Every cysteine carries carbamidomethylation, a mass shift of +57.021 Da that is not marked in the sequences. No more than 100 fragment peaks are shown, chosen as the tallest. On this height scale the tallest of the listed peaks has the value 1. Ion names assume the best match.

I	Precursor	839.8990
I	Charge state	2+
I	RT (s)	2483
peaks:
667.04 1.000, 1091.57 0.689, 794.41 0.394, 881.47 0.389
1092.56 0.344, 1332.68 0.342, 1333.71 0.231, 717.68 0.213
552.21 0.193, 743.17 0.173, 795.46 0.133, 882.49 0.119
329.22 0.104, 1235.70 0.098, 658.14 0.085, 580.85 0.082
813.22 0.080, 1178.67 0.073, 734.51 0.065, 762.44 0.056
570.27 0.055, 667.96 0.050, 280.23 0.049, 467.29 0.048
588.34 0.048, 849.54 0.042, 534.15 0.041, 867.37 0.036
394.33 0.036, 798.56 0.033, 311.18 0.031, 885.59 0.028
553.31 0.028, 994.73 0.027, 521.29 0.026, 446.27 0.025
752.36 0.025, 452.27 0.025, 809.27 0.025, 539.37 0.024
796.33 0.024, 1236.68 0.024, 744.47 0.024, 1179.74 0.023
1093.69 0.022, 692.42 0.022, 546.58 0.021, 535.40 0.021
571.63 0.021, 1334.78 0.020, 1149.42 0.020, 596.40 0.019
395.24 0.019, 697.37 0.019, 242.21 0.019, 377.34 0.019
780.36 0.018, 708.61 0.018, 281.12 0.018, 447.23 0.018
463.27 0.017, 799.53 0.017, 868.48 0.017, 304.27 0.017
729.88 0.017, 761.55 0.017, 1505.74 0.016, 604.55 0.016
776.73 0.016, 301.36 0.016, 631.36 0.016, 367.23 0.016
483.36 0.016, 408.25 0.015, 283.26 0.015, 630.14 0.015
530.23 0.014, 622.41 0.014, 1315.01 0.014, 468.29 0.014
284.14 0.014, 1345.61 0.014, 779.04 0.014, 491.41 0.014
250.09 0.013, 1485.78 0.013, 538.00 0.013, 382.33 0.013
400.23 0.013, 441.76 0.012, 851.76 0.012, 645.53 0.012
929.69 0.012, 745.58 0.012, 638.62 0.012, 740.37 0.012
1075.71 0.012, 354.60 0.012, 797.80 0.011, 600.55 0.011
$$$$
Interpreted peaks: 467.29 [y(3)+], 794.41 [y(6)+], 881.47 [y(7)+], 1091.57 [y(9)+], 1178.67 [y(10)+], 1235.70 [y(11)+], 1332.68 [y(12)+], 667.04 [y(12)++], 717.68 [y(13)++], 588.34 [b(7)+], 798.56 [b(9)+], 885.59 [b(10)+], 580.85 [y(10)-H2O++], 658.14 [y(12)-H2O++], 329.22 [b(4)-H2O+], 570.27 [b(7)-H2O+], 468.29 [y(3)+ M+1], 795.46 [y(6)+ M+1], 799.53 [b(9)+ M+1], 882.49 [y(7)+ M+1], 1092.56 [y(9)+ M+1], 1179.74 [y(10)+ M+1], 1236.68 [y(11)+ M+1], 1333.71 [y(12)+ M+1]
Best hit: SASTPGSPLSPTEYER
Confidence: 99%
Not ruled out: none
Mods: none; Chemical formula: C71H111N19O28; Precursor error: -0.7 ppm; Intensity explained: 70%; Termini: one end was not made by the enzyme; Order not fixed by the main ion series: S1-S3, P8-L9, P11-E13, Y14-R16

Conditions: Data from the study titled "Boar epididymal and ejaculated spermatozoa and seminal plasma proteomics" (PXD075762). The sample was taken from Sus scrofa domesticus. Experimental condition: strain: Pietrain; material: ejaculated spermatozoa; health: mature fertile; fraction: gel band 17; extract: SDS extraction, SDS-PAGE in-gel tryptic digest. The proteins underwent trypsin digestion. Recorded with CID fragmentation (instrument: LTQ Orbitrap Velos). Low-resolution MS/MS; allow 0.5 m/z on fragment masses.